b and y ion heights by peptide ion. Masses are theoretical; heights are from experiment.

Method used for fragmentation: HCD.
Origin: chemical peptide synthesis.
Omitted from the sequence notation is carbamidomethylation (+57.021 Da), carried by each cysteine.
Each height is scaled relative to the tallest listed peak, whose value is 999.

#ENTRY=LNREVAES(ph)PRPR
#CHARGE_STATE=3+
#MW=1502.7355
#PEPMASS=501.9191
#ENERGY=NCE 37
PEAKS
> (812.4261, 80) [b7+]
> (683.3835, 120) [b6+]
> (612.3464, 130) [b5+]
> (525.3256, 20) [y4+]
> (513.2780, 150) [b4+]
> (384.2354, 60) [b3+]
> (306.6768, 50) [b5++]
> (272.1717, 220) [y2+]
> (263.1664, 999) [y4++]
> (257.1426, 40) [b4++]
> (228.1343, 30) [b2+]
> (214.6400, 10) [y3++]
> (175.1190, 120) [y1+]

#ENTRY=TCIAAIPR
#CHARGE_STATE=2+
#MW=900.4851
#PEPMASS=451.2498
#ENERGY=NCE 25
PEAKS
> (800.4447, 30) [y7+]
> (640.4141, 999) [y6+]
> (527.3300, 919) [y5+]
> (517.2439, 30) [b5+]
> (456.2929, 260) [y4+]
> (446.2068, 40) [b4+]
> (400.7260, 70) [y7++]
> (385.2558, 80) [y3+]
> (375.1697, 130) [b3+]
> (272.1717, 110) [y2+]
> (262.0856, 679) [b2+]
> (175.1190, 10) [y1+]

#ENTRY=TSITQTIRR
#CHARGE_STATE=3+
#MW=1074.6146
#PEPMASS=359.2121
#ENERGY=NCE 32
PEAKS
> (774.4581, 140) [y6+]
> (673.4104, 80) [y5+]
> (545.3518, 130) [y4+]
> (487.7907, 629) [y8++]
> (444.2747, 559) [y7++]
> (387.7327, 999) [y6++]
> (337.2088, 120) [y5++]
> (331.2201, 20) [y2+]
> (302.1711, 20) [b3+]
> (273.1795, 30) [y4++]
> (189.0870, 140) [b2+]
> (175.1190, 709) [y1+]

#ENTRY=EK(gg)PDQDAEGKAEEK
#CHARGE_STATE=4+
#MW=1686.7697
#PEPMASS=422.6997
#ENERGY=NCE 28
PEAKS
> (976.4582, 90) [y9+]
> (861.4312, 100) [y8+]
> (790.3941, 190) [y7+]
> (661.3515, 519) [y6+]
> (658.8019, 539) [y12++]
> (610.2755, 350) [y11++]
> (584.2675, 90) [b4+]
> (552.7620, 170) [y10++]
> (520.2496, 80) [y13+++]
> (488.7327, 779) [y9++]
> (476.2351, 380) [y4+]
> (439.5370, 999) [y12+++]
> (431.2193, 749) [y8++]
> (405.1980, 110) [y3+]
> (395.7007, 190) [y7++]
> (372.1878, 350) [b2+]
> (331.1794, 450) [y6++]
> (276.1554, 360) [y2+]
> (186.5975, 70) [b2++]
> (147.1128, 240) [y1+]

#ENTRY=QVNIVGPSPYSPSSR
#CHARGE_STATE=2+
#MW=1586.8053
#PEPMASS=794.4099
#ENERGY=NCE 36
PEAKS
> (1360.6855, 140) [y13+]
> (1246.6426, 70) [y12+]
> (1133.5586, 500) [y11+]
> (1034.4901, 999) [y10+]
> (977.4687, 400) [y9+]
> (880.4159, 50) [y8+]
> (793.3839, 200) [y7+]
> (696.3311, 30) [y6+]
> (554.3297, 10) [b5+]
> (533.2678, 120) [y5+]
> (455.2613, 130) [b4+]
> (446.2358, 190) [y4+]
> (397.1956, 40) [y7++]
> (342.1772, 519) [b3+]
> (262.1510, 20) [y2+]
> (228.1343, 440) [b2+]
> (175.1190, 80) [y1+]

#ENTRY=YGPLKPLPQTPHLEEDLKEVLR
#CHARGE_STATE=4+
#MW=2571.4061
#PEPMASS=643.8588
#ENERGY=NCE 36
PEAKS
> (1578.8486, 30) [y13+]
> (1477.8009, 140) [y12+]
> (1380.7482, 30) [y11+]
> (1243.6892, 250) [y10+]
> (1130.6052, 260) [y9+]
> (1095.6198, 40) [b10+]
> (1071.5995, 20) [y18++]
> (1007.5520, 90) [y17++]
> (1001.5626, 150) [y8+]
> (994.5720, 40) [b9+]
> (965.0095, 10) [b17++]
> (959.0256, 50) [y16++]
> (908.4674, 60) [b16++]
> (902.4836, 490) [y15++]
> (872.5200, 90) [y7+]
> (853.9572, 10) [y14++]
> (850.9540, 20) [b15++]
> (789.9279, 140) [y13++]
> (786.4327, 20) [b14++]
> (769.4607, 190) [b7+]
> (757.4930, 180) [y6+]
> (739.4041, 450) [y12++]
> (721.9114, 20) [b13++]
> (714.7354, 60) [y18+++]
> (690.8777, 460) [y11++]
> (665.3693, 60) [b12++]
> (656.3766, 60) [b6+]
> (644.4090, 360) [y5+]
> (622.3483, 150) [y10++]
> (601.9915, 160) [y15+++]
> (565.8062, 40) [y9++]
> (559.3239, 60) [b5+]
> (548.3135, 20) [b10++]
> (516.3140, 999) [y4+]
> (501.2849, 60) [y8++]
> (493.2718, 90) [y12+++]
> (460.9209, 60) [y11+++]
> (436.7636, 30) [y7++]
> (433.7604, 40) [b8++]
> (431.2289, 110) [b4+]
> (387.2714, 290) [y3+]
> (379.2502, 330) [y6++]
> (322.7081, 230) [y5++]
> (318.1448, 260) [b3+]
> (288.2030, 90) [y2+]
> (221.0921, 130) [b2+]
> (175.1190, 240) [y1+]

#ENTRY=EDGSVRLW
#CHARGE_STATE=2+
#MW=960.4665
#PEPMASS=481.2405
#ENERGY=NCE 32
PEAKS
> (832.4312, 260) [y7+]
> (757.3839, 30) [b7+]
> (717.4042, 999) [y6+]
> (660.3828, 310) [y5+]
> (644.2998, 50) [b6+]
> (573.3508, 929) [y4+]
> (474.2823, 889) [y3+]
> (330.6950, 50) [y5++]
> (318.1812, 130) [y2+]
> (245.0768, 90) [b2+]
> (205.0972, 340) [y1+]

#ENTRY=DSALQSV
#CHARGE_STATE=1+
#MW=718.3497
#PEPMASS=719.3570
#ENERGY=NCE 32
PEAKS
> (602.2780, 45) [b6+]
> (515.2460, 45) [b5+]
> (446.2609, 23) [y4+]
> (387.1874, 363) [b4+]
> (333.1768, 148) [y3+]
> (274.1034, 999) [b3+]
> (205.1183, 23) [y2+]
> (203.0663, 102) [b2+]
> (118.0863, 136) [y1+]

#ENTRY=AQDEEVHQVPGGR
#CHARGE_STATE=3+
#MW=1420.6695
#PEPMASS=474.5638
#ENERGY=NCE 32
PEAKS
> (978.5115, 20) [y9+]
> (750.4006, 400) [y7+]
> (675.8235, 50) [y12++]
> (613.3416, 460) [y6+]
> (611.7942, 519) [y11++]
> (554.2807, 130) [y10++]
> (489.7594, 60) [y9++]
> (485.2831, 330) [y5+]
> (425.2381, 140) [y8++]
> (386.2146, 999) [y4+]
> (375.7039, 430) [y7++]
> (315.1299, 20) [b3+]
> (289.1619, 60) [y3+]
> (200.1030, 190) [b2+]
> (193.6110, 70) [y4++]
> (175.1190, 50) [y1+]